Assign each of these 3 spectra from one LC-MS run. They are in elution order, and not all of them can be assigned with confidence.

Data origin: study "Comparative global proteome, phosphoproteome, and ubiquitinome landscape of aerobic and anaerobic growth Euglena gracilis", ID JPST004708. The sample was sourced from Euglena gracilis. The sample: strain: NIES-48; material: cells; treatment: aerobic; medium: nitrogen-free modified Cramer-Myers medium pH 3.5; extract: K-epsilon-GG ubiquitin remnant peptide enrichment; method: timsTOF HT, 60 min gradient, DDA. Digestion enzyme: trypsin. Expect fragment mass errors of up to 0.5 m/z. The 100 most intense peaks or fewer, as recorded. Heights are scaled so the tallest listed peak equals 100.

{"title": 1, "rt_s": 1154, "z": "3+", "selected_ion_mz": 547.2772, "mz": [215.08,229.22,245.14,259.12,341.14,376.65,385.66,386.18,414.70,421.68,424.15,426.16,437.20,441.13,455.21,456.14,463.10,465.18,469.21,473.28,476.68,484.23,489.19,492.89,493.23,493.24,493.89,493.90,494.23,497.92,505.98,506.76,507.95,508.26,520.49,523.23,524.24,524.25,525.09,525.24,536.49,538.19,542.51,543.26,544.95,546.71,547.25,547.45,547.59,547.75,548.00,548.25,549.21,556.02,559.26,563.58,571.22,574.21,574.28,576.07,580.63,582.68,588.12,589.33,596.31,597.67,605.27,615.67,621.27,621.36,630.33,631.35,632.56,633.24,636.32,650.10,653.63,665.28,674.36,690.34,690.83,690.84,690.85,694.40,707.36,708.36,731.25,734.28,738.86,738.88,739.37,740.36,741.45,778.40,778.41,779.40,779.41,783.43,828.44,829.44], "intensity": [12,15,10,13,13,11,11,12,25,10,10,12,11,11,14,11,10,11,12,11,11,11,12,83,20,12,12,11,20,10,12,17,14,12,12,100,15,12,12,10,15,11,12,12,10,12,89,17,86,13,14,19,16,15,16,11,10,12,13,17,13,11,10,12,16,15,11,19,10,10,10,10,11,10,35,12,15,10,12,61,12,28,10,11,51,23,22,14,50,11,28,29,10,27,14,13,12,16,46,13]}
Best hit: YPGNSNTKAAISGFGR (0.99)
Matched peaks:
523.23  y(5)
636.32  y(6)
707.36  y(7)
778.40  y(8)
690.34  y(14)²⁺
738.86  y(15)²⁺
492.89  y(15)³⁺
633.24  b(6)
734.28  b(7)
631.35  b(13)²⁺
524.24  y(5) M+1
708.36  y(7) M+1

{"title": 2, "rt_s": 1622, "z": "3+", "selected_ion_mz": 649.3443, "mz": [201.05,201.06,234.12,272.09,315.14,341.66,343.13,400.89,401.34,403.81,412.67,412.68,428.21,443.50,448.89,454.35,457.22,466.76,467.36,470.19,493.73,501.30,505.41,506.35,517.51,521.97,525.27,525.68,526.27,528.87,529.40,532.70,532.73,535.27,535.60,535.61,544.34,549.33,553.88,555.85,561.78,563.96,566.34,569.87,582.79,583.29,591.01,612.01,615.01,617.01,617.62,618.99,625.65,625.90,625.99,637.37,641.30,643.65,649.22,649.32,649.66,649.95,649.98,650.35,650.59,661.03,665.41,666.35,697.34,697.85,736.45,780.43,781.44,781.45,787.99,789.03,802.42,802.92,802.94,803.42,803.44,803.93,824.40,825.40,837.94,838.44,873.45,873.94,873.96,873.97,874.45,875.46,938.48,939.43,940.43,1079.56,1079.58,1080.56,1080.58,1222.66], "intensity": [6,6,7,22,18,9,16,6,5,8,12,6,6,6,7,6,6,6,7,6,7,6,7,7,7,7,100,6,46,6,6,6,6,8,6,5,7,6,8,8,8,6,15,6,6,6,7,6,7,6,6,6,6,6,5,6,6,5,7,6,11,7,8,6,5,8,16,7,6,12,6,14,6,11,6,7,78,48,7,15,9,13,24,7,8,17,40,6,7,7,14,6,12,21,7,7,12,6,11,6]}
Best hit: not identified

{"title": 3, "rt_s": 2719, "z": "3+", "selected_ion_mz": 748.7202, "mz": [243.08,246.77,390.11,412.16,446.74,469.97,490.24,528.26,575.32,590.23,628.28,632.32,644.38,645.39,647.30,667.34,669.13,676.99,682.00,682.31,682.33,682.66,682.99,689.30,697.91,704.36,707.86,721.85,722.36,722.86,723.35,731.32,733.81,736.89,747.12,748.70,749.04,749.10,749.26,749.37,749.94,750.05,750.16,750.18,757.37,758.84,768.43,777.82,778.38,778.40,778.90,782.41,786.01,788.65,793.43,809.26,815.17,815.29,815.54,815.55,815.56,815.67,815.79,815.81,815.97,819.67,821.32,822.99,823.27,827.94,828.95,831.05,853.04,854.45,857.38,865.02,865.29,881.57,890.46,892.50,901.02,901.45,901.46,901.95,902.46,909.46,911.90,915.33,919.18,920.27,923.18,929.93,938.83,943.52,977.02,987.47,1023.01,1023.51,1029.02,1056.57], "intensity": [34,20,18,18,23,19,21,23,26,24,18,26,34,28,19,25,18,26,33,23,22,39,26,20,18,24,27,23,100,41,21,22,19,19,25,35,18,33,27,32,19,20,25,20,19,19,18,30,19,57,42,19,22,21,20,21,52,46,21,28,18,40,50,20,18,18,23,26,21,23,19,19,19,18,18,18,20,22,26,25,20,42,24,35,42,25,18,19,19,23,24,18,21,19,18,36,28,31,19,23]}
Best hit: TVNQM[+15.9949]VIGGAMAYTFLKAQGK (0.90)
Matched peaks:
644.38  y(6)
892.50  y(8)
722.36  y(14)²⁺
778.40  y(15)²⁺
827.94  y(16)²⁺
901.45  y(17)²⁺
590.23  b(5)
689.30  b(6)
987.47  b(10)
676.99  b(13)²⁺
857.38  b(16)²⁺